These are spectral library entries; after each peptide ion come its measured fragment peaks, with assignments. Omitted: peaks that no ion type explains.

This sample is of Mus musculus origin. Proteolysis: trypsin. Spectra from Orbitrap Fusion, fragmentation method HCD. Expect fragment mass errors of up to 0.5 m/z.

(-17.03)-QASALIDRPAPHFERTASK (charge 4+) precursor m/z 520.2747
129.14	161	y1-H2O
155.01	147	a2
183.14	118	b2
234.21	46	y2
270.14	83	b3
313.07	59	a4
323.18	56	b4-H2O
466.48	148	y12+++
536.87	308	y9++
542.56	999	y14+++
580.18	893	y15+++
603.73	411	y16+++
632.84	509	y17+++
691.39	111	y6
747.51	65	y13-H2O++
756.34	66	y13++
813.34	212	y14++
838.46	269	y7 or b8
869.70	112	y15++
Confidence in the match: 0.99

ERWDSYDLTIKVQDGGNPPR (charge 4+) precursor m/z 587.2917
136.02	846	imm(Y)
175.06	218	y1
185.13	387	y3++
242.20	193	y4++
352.16	155	y3-NH3
369.21	702	y3
370.11	216	y3 M+1
465.89	202	y13+++
534.25	457	y10++
590.97	341	y11++
597.08	290	y6
641.54	999	y12++
656.28	368	b5-H2O
674.15	496	b5
755.55	310	y14++
819.33	124	b6-H2O
840.42	295	y8
841.42	121	y8 M+1
939.54	536	y9
940.41	199	y9 M+1
952.30	534	b7
953.39	409	b7 M+1
1037.79	62	b18++
1065.34	162	b8
1067.58	127	y10
1376.81	24	y13-H2O
1489.68	16	b12-NH3
Confidence in the match: 0.99

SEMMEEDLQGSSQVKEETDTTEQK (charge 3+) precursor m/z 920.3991
129.07	163	y1-H2O
189.10	294	a2
217.08	999	b2
275.21	170	y2
348.05	470	b3
505.14	109	y4
833.94	712	y15++
898.07	441	y16++
951.27	236	y8
954.61	428	y17++
1012.07	499	y18++
1076.63	917	y19++
1080.44	169	y9
1141.05	867	y20++
1206.74	520	y21++
1272.31	200	y22++
1417.62	37	y12-H2O
1666.76	23	y15
Confidence in the match: 0.99